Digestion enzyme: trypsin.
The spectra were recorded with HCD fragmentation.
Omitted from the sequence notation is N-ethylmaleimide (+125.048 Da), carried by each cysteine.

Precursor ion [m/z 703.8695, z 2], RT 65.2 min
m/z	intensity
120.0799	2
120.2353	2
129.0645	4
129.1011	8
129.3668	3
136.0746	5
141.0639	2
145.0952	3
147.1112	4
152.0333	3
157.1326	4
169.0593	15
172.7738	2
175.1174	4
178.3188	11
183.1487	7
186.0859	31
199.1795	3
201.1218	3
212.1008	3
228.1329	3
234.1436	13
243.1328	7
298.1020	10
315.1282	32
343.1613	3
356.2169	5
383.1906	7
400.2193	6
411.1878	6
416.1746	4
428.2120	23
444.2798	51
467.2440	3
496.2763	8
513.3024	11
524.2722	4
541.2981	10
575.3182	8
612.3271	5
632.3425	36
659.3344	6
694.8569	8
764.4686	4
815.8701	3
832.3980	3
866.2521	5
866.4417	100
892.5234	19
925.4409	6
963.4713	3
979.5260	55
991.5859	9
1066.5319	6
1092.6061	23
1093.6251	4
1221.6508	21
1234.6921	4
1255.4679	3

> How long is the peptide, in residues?
A total of 13 residues.

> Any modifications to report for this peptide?
No, none.

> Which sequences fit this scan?
- GQELLYAGMPISK, probability 99%

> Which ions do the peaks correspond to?
129.0645 (internal AG); 129.1011 (y1-18); 136.0746 (imm(Y)); 147.1112 (y1); 169.0593 (b2-17); 186.0859 (b2); 201.1218 (internal IS); 234.1436 (y2); 243.1328 (internal EL); 298.1020 (b3-17); 315.1282 (b3); 356.2169 (internal ELL); 400.2193 (a4); 411.1878 (b4-17); 428.2120 (b4); 444.2798 (y4); 513.3024 (a5); 524.2722 (b5-17); 541.2981 (b5); 575.3182 (y5); 632.3425 (y6); 694.8569 (precursor-18^2); 866.4417 (y8); 979.5260 (y9); 1092.6061 (y10); 1221.6508 (y11)

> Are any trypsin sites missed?
There are none.